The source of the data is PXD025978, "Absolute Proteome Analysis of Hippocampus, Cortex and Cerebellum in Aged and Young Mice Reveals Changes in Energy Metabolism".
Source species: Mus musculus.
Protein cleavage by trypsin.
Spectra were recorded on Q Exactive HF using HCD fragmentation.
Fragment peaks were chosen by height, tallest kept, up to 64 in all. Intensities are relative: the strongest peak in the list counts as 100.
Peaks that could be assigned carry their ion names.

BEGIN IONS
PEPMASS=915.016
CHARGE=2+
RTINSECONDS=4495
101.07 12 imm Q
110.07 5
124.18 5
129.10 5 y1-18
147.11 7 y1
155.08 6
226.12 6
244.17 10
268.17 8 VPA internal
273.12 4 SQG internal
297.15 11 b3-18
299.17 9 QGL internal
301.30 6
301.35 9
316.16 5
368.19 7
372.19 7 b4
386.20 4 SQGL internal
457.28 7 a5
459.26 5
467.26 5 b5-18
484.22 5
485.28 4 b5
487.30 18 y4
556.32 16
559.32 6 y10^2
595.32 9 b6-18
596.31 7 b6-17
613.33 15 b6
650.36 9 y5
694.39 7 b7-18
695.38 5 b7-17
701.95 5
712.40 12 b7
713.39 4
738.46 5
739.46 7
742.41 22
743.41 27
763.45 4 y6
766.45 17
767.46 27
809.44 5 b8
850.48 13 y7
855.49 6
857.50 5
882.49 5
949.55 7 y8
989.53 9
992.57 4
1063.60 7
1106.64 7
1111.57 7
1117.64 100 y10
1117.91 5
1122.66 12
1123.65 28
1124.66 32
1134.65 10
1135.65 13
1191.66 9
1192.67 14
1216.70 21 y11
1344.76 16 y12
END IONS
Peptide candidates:
* VSQGLQVPAVSLYPSRK (confidence 99%)
Calculated mass: 1828.0207 Da
Explained intensity: 48%
Bonds covered: 11 of 16
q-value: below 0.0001
From protein: Rap guanine nucleotide exchange factor 2 (Rapgef2, Q8CHG7)
Residues: 1049-1065
Residues whose order the peaks leave open: V1-G4, P14-R16
Probably mixed in: RATVQPLPQAAGPSNQPGLLPSVSQPK (3+, m/z 913.50): y2 244.17, y4 459.26, b5 556.32, y7 742.41, y8 855.49, y11 1122.66